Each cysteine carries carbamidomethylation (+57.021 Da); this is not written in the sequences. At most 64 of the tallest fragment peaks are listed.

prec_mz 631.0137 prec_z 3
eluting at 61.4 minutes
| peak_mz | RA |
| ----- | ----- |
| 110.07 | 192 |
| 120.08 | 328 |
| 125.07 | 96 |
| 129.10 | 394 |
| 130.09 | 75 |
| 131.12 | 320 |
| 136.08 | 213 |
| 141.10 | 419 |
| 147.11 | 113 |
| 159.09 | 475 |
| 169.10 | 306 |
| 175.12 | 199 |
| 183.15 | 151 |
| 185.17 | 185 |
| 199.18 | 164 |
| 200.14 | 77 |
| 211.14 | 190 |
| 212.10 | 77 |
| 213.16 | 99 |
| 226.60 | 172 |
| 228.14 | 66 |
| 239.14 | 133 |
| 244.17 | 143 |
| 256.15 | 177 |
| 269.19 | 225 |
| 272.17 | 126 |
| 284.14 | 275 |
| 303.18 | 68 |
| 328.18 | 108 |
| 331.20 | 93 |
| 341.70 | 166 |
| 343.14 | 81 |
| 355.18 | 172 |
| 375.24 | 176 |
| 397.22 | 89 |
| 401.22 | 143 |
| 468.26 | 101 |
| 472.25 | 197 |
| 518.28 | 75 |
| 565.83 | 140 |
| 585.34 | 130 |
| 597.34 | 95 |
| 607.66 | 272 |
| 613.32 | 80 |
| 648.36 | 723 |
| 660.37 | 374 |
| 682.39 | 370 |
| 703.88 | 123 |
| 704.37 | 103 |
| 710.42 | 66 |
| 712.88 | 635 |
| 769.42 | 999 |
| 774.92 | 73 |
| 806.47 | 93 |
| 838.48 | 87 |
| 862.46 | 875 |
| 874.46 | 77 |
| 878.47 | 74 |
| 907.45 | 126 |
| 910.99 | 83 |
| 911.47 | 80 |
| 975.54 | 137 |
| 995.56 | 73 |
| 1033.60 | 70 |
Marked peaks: [(175.12, "y1 +R"), (401.22, "y3 +PE"), (472.25, "y4 +A"), (585.34, "y5 +I"), (682.39, "y6 +P"), (341.70, "y6^2"), (911.47, "y8 +ND"), (211.14, "b2 +IP"), (597.34, "b5 +LLC"), (710.42, "b6 +I"), (838.48, "b7 +Q"), (183.15, "a2")]
Best candidate: IPLLCIQAANDPIAPER, high
Modified residues: only the fixed ones | Formula: C83H139N23O25S | Theoretical neutral mass: 1890.0033 Da | Matched intensity: 15% | Bond coverage: 10 of 16 | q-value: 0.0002 | Order taken from the database: I1-P2, L3-C5, N10-D11, P15-E16

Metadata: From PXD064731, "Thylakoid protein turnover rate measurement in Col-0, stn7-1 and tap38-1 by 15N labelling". The analysed material came from Arabidopsis thaliana. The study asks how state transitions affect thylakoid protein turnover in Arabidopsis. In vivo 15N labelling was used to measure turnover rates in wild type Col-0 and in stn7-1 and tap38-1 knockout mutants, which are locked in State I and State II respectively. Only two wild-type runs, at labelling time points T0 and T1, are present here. Experimental condition: strain: Col-0; genotype: wild type; treatment: 15N metabolic labelling. Protease: trypsin. For these measurements the instrument was Orbitrap Exploris 240 and fragmentation was done by HCD.